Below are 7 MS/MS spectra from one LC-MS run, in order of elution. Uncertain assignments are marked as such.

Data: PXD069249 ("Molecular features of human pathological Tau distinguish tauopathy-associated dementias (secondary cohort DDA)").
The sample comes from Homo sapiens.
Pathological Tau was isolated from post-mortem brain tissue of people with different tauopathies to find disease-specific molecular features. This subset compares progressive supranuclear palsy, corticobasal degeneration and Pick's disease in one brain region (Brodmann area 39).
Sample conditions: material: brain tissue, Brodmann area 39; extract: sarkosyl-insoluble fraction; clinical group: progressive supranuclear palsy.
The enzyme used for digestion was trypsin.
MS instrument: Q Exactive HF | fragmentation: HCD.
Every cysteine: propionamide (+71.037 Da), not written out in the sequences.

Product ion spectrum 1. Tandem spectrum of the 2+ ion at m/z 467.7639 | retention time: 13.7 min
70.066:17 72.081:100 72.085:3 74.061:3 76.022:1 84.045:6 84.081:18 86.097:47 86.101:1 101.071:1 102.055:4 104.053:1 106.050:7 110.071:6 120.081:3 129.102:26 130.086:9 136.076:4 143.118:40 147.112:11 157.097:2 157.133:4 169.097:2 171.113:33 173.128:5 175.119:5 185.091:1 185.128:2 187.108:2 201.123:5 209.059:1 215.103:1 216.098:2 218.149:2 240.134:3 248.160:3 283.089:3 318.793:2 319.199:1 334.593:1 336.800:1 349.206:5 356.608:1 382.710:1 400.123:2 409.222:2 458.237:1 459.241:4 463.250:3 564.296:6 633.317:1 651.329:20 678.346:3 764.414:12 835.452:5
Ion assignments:
72.081	Imm-V
74.061	Imm-T
84.081	Imm-K-NH3
86.097	Imm-L/I
129.102	y1-H2O
130.086	y1-NH3
143.118	a2
147.112	y1
157.133	internal AL-CO
171.113	b2
173.128	internal LS-CO
185.128	internal AL
201.123	internal LS
216.098	internal TN
248.160	y2
349.206	y3
382.710	y7++
409.222	y8-H2O++
463.250	y4
564.296	y5
633.317	y6-H2O
651.329	y6
764.414	y7
835.452	y8
Assignment: VALSTNTTK, very strong, 99%
Calculated monoisotopic mass: 933.5131 Da
Mass error: +0.1 ppm
Cleavages seen: 8 of 8
Protein match: Glucose-6-phosphate isomerase (GPI, P06744)
Organism: Homo sapiens
Neutral mass: 933.513 Da

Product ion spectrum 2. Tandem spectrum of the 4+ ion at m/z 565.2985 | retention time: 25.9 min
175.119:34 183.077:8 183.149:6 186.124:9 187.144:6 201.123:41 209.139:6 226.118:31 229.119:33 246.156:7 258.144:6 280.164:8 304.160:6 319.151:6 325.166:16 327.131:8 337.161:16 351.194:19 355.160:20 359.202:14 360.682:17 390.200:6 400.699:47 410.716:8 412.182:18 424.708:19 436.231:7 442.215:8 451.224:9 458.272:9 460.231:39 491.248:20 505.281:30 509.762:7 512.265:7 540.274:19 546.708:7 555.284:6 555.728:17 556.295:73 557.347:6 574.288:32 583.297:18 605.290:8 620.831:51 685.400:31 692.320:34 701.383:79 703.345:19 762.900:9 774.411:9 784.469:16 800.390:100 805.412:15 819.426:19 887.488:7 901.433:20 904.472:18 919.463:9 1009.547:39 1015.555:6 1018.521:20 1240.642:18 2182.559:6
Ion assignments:
183.077	b2-NH3
258.144	y2-NH3
319.151	b3-H2O
337.161	b3
351.194	y6++
355.160	internal PQE
390.200	y3
412.182	internal PQEG
424.708	b7++
436.231	b4
451.224	b8-H2O++
460.231	b8++
491.248	y4
509.762	b9++
512.265	internal QHVF
540.274	internal PQEGK
583.297	b5
620.831	y11++
701.383	y6
774.411	y14++
819.426	b15-NH3++
901.433	b8-H2O
919.463	b8
1015.555	y9
1018.521	b9
1240.642	y11
Assignment: AQHVFQHAVPQEGKPITN[Deamidated]QK, weak, 55% or AQHVFQHAVPQEGKPITNQ[Deamidated]K, weak, 45%
The doubt is over which residue is modified.
Protein match: Bleomycin hydrolase (BLMH, Q13867)
Organism: Homo sapiens
Neutral mass: 2257.165 Da

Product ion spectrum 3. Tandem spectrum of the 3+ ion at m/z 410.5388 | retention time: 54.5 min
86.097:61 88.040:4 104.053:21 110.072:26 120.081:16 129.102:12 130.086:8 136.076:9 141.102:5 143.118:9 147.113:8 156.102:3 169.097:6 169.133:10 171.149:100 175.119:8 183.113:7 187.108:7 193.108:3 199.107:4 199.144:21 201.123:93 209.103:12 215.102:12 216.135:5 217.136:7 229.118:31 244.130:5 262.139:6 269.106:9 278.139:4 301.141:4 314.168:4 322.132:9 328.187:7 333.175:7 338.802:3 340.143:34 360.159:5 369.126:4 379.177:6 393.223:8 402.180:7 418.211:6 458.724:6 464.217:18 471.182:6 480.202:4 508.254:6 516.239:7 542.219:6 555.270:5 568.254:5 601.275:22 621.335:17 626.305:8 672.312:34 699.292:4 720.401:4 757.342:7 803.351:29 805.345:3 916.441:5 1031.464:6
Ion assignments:
86.097	Imm-L/I
88.040	Imm-D
104.053	Imm-M
110.072	Imm-H
129.102	y1-H2O
130.086	y1-NH3
147.113	y1
171.149	a2
187.108	internal VD-CO
199.144	b2
201.123	internal DL-CO
209.103	internal AH
215.102	internal VD
229.118	internal DL
244.130	y2-H2O
262.139	y2
269.106	internal HM
301.141	y5++
314.168	b3
328.187	internal VDL
333.175	y3
340.143	internal MAH
360.159	internal DLM
402.180	y7++
458.724	y8++
464.217	y4
471.182	internal MAHM
516.239	y9++
601.275	y5
672.312	y6
803.351	y7
916.441	y8
1031.464	y9
Assignment: VVDLMAHMAS[Formyl]K, strong, 90%
Calculated monoisotopic mass: 1228.5944 Da
Mass error: +0.1 ppm
Cleavages seen: 9 of 10
Protein match: Glyceraldehyde-3-phosphate dehydrogenase (GAPDH, P04406)
Organism: Homo sapiens
Neutral mass: 1228.595 Da

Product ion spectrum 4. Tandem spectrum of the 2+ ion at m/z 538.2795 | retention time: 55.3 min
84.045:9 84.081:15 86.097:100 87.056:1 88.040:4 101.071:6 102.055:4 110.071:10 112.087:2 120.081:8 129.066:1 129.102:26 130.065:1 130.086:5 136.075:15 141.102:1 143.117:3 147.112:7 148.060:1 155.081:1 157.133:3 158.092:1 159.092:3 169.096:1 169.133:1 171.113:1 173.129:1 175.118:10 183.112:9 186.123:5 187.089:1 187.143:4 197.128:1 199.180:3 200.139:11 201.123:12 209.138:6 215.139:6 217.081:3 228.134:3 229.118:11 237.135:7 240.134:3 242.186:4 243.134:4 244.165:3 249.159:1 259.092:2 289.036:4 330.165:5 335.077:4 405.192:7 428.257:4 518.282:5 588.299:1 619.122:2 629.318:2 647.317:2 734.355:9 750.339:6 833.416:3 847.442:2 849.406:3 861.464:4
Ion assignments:
84.045	Imm-E-H2O
84.081	Imm-K-NH3
86.097	Imm-L/I
88.040	Imm-D
102.055	Imm-E
148.060	y1
201.123	a2
229.118	b2
259.092	y2-H2O
330.165	internal ISE
405.192	y3
518.282	y4
629.318	y5-H2O
647.317	y5
734.355	y6
847.442	y7
Assignment: LDISEIKEE, strong, 90%
Calculated monoisotopic mass: 1074.5445 Da
Mass error: -0.0 ppm
Cleavages seen: 6 of 8
Protein match: Versican core protein (VCAN, P13611)
Organism: Homo sapiens
Neutral mass: 1074.544 Da

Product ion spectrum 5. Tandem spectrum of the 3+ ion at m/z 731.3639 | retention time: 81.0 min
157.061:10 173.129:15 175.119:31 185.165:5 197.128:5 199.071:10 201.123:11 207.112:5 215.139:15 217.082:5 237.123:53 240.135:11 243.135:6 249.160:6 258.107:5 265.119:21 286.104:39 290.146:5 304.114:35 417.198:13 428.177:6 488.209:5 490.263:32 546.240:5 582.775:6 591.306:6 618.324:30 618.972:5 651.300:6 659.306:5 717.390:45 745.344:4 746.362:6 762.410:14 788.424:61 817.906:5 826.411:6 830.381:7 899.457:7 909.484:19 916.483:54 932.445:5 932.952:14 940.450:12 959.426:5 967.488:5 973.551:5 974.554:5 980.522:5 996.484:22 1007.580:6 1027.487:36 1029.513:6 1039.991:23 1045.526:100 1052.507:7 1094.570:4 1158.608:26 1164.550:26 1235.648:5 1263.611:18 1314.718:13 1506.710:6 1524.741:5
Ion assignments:
173.129	a2
175.119	y1
201.123	b2
240.135	b3-H2O
417.198	y3-H2O
582.775	y10++
746.362	y13++
932.445	y16++
940.450	y8
996.484	y18++
1027.487	y9
1039.991	y19++
1164.550	y10
1263.611	y11
Assignment: ISGAS[Formyl]EKDIVHSGLAYTMER, very weak, 35% or other, moderate, 65%
Neutral mass: 2191.070 Da

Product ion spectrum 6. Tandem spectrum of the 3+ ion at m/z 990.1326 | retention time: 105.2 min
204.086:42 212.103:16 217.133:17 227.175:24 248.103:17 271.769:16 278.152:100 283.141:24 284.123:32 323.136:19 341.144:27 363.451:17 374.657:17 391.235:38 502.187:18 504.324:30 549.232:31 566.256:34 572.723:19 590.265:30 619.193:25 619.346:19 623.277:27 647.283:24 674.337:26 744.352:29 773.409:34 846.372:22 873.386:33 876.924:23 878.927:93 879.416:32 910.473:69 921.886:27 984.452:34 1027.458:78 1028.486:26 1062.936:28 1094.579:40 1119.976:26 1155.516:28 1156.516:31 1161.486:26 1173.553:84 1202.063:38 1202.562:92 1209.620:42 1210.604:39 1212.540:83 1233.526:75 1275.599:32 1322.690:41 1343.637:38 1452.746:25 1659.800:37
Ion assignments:
227.175	internal IL
278.152	y2
283.141	internal GPQ
284.123	b3
323.136	b4-H2O
341.144	b4
391.235	y3
504.324	y4
549.232	b6-NH3
566.256	b6
590.265	internal PP[Oxidation]GHQG
619.346	y5
623.277	b7
846.372	b18++
878.927	y15++
984.452	prec-NH3+++
1027.458	b11
1155.516	b12
1156.516	b12 isotope
1173.553	y21++
1202.063	y22++
1202.562	y22++ isotope
1212.540	b13
1659.800	y14
Assignment: GPEGPQGPP[Oxidation]GHQGPP[Oxidation]GPDECEILDIIMK, very weak, 35% or other, moderate, 65%
Neutral mass: 2967.376 Da

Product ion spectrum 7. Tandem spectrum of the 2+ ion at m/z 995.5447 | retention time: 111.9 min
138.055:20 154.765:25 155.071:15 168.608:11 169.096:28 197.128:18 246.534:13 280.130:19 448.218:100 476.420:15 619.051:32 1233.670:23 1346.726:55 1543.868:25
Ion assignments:
1233.670	y12
1346.726	y13
Assignment: KHMVFLGGAVLADIM[Oxidation]KDK selected as M+1, weak, 55% or other, weak, 45%
Neutral mass: 1989.075 Da (M+1 peak)